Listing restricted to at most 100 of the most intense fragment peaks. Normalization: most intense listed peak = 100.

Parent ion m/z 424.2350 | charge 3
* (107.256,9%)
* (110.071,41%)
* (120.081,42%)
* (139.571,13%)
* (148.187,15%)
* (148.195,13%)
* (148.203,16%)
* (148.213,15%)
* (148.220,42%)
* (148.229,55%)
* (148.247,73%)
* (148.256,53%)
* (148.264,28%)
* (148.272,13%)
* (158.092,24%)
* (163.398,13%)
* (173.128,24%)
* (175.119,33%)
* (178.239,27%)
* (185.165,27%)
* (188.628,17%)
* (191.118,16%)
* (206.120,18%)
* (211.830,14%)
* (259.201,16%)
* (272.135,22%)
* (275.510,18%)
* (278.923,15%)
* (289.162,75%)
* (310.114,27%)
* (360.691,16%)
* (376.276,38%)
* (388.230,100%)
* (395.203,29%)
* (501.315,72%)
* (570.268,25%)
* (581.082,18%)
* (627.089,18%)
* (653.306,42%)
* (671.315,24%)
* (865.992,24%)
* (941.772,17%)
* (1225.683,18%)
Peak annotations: y1 +R (175.12), y3 +GG (289.16), y4 +V (388.23), y5 +L (501.32), b3 +HGD (310.11), b5 +IF (570.27), b6 +T (671.32), y1-NH3 (158.09), y3-NH3 (272.14), b6-H2O (653.31), Imm-H (110.07), Imm-F (120.08)
First choice: HGDIFTVLVGGR [confident]
Modified residues: none
Chemical formula: C57H91N17O16
Backbone bonds with an ion: 7 of 11
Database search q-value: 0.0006
From protein: Prostacyclin synthase (PTGIS, A0ABI7XVQ9)
Location: 61-72
Measured neutral mass: 1269.683 Da
Stretches of unproven order: H1-D3, I4-F5

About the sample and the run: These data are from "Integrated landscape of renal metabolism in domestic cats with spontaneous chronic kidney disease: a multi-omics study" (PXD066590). Species sampled: Felis catus. The sample: material: kidney medulla. Protein cleavage by trypsin. The instrument was Orbitrap Fusion Lumos.